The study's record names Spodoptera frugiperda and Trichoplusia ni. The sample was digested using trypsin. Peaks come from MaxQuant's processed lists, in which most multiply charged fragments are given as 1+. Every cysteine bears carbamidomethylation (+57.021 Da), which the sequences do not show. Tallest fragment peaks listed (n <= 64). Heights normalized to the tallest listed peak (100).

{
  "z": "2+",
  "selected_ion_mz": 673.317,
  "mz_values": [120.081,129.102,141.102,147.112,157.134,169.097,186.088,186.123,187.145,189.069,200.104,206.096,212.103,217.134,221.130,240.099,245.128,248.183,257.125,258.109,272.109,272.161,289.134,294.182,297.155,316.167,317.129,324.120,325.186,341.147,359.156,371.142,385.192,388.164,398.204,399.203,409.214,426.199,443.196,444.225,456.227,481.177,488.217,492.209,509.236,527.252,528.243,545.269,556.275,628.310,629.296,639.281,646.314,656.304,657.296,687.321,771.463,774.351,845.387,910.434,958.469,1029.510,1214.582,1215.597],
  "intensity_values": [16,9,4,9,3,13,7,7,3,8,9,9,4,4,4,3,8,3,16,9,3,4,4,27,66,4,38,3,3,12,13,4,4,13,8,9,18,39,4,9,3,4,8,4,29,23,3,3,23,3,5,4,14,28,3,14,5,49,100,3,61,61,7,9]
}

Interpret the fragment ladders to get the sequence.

Given a precursor m/z of 673.317 and a charge of 2+, the neutral mass equals 1344.619 Da.

y ions read from the C-terminal end; the starting point is water plus a proton (19.018):
y1 147.112: +128.094 = K
y2 294.182: +147.070 = F
y3 409.214: +115.032 = D
y4 556.275: +147.061 = F
y5 687.321: +131.046 = M
y6 774.351: +87.030 = S
y7 845.387: +71.036 = A
y8 958.469: +113.082 = L/I
y9 1029.510: +71.041 = A
y11 1214.582: +185.072 = a gap that could be A + N, or G + Q
Remaining mass between the last y ion and MH+: 131.04 = M

In the b series, reading runs from the N-terminus and begins at a proton (1.007):
b2 189.069: +188.062 = a gap that could be G + M, or S + T
b3 317.129: +128.060 = Q
b4 388.164: +71.035 = A

The complement of y 1214.582 lies 57.02 from b 189.069: G

Match = MGQALASMFDFK, mass (calc.) = 1344.621 Da. The ladders do not distinguish L from I.

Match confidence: 99%
Identified fragments: 120.081: Imm-F, 129.102: y1-H2O+, 147.112: y1+, 186.088: internal GQ, 189.069: b2+, 200.104: internal QA, 257.125: internal GQA, 272.161: internal LAS, 289.134: a3+, 294.182: y2+, 317.129: b3+, 371.142: b4-NH3+, 388.164: b4+, 409.214: y3+, 481.177: internal SMFD, 556.275: y4+, 687.321: y5+, 774.351: y6+, 845.387: y7+, 958.469: y8+, 1029.510: y9+, 1214.582: y11+